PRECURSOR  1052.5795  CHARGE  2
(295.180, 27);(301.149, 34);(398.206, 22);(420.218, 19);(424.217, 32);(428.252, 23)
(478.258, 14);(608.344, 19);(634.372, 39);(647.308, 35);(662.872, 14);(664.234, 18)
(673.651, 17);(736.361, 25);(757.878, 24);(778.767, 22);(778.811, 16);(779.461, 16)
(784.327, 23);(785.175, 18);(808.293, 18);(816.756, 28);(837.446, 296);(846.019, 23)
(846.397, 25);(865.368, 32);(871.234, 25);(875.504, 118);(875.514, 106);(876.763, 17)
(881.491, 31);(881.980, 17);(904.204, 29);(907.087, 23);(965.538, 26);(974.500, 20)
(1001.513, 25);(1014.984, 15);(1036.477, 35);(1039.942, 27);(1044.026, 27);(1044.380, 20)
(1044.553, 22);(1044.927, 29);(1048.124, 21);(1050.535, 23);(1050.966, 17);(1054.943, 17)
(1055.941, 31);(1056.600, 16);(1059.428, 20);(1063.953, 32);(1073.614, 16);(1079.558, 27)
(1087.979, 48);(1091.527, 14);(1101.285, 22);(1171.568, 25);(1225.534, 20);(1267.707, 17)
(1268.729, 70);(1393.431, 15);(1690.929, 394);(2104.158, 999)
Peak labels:
m/z 301.149: int. TGAA
m/z 424.217: int. PPQT
m/z 608.344: b7
m/z 634.372: y12²⁺
m/z 837.446: b9
m/z 875.514: y8
m/z 881.491: y17²⁺
m/z 1056.600: y10-NH3
m/z 1073.614: y10
m/z 1267.707: y12
m/z 1690.929: y16
m/z 2104.158: p
Top hit: LTGAAPPQTPPPTPPPAPLQR
Chance of being right: 90%
Molecular formula: C96H154N26O27
Intensity explained: 60%
Taxon: Caulobacter vibrioides
Precursor neutral mass: 2103.144 Da
Stretches of unproven order: L1-A4, Q8-T9, P12-T13, P14-R21

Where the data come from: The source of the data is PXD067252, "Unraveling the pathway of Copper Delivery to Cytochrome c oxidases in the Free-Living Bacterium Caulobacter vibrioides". The sample derives from Caulobacter vibrioides NA1000. Sample conditions: strain: NA1000; material: whole cells. The sample was digested using trypsin. Run on timsTOF Pro.